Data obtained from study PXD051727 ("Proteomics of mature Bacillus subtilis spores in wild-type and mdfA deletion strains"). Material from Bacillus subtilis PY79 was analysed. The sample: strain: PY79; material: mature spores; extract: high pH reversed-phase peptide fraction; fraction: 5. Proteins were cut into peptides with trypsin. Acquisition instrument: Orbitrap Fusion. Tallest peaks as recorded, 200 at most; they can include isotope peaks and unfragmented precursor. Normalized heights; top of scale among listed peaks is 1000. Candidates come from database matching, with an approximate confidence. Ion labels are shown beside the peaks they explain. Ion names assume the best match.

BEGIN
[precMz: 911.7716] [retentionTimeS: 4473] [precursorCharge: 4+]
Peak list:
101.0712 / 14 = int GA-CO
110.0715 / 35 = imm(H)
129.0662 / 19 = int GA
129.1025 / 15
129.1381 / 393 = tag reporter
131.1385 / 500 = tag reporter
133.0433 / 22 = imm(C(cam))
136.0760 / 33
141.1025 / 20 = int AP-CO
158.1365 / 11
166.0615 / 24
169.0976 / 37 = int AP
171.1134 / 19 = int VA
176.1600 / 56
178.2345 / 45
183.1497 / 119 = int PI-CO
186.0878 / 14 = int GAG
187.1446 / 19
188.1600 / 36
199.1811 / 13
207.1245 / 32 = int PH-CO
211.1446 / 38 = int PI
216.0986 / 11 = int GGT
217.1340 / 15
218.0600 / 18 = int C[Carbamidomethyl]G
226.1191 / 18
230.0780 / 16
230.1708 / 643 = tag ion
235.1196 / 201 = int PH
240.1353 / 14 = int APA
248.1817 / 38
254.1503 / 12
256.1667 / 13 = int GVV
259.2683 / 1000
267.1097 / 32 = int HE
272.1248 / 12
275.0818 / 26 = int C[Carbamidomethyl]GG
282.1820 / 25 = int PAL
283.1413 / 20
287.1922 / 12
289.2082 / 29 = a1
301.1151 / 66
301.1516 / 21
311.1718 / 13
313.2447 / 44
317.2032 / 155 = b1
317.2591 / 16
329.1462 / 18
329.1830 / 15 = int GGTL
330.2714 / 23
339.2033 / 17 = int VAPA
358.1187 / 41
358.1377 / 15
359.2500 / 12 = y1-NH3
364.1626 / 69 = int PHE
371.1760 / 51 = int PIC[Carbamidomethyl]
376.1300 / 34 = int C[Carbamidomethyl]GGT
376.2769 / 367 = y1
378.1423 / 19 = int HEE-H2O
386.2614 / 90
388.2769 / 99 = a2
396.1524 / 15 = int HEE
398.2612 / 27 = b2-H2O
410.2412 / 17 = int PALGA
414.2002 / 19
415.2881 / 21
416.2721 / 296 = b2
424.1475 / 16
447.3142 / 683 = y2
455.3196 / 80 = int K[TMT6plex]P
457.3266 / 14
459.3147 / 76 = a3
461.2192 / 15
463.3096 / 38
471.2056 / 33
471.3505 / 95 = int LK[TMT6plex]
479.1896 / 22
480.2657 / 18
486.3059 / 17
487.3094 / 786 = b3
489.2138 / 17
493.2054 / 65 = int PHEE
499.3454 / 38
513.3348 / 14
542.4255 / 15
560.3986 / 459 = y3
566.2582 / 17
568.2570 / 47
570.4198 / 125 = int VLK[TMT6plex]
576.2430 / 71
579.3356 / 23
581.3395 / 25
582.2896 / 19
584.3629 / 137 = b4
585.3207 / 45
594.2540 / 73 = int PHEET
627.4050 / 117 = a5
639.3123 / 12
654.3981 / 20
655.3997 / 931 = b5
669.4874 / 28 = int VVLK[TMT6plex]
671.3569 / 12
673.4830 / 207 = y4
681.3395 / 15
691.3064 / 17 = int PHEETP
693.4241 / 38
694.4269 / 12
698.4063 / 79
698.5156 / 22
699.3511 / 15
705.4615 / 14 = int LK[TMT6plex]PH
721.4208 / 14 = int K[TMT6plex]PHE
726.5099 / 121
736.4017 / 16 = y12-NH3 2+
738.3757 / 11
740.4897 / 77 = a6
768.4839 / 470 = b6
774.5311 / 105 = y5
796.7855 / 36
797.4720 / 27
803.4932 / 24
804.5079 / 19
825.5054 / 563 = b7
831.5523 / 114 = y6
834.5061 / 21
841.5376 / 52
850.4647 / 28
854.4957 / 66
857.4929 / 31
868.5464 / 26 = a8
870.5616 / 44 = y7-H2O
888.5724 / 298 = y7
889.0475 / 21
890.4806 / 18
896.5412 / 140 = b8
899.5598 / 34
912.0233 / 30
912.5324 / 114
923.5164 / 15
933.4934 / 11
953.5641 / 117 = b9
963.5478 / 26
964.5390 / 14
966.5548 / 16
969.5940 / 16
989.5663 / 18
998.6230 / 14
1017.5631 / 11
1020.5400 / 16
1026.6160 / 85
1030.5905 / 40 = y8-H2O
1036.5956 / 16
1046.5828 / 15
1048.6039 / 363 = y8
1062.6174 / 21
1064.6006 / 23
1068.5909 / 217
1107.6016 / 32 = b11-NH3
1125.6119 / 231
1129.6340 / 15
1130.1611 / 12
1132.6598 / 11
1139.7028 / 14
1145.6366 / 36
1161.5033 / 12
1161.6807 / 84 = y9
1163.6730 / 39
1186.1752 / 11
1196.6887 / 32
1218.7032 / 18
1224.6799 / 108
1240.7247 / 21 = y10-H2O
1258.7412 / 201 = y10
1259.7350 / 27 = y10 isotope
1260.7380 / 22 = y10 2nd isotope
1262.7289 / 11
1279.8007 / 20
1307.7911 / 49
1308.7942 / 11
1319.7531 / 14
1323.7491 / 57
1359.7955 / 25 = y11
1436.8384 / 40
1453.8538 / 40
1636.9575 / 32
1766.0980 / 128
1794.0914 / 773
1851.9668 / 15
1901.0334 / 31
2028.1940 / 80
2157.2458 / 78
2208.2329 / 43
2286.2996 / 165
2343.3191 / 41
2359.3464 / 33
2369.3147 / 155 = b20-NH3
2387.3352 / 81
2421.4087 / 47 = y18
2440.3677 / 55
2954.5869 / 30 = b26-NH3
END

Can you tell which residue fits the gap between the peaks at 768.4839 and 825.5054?
The gap is 57.0215, which matches glycine (G), residue mass 57.0215.

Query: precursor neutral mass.
Result 3643.057 Da; calc: (m/z − 1.00728) × 4.

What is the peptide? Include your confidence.
[TMT6plex]-SVAPALGAGNGVVLK[TMT6plex]PHEETPIC[Carbamidomethyl]GGTLIAK[TMT6plex]
Match probability: 99%

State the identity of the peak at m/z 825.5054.
m/z 825.5054 is due to b7, that is, the first 7 residues (SVAPALG), charge 1+.

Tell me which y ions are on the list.
y1, y2, y3, y4, y5, y6, y7, y8, y9, y10, y11 and y18.

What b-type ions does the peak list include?
b1, b2, b3, b4, b5, b6, b7, b8 and b9.

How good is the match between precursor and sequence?
m/z calculated: 911.7758. Resulting error: -4.6 ppm.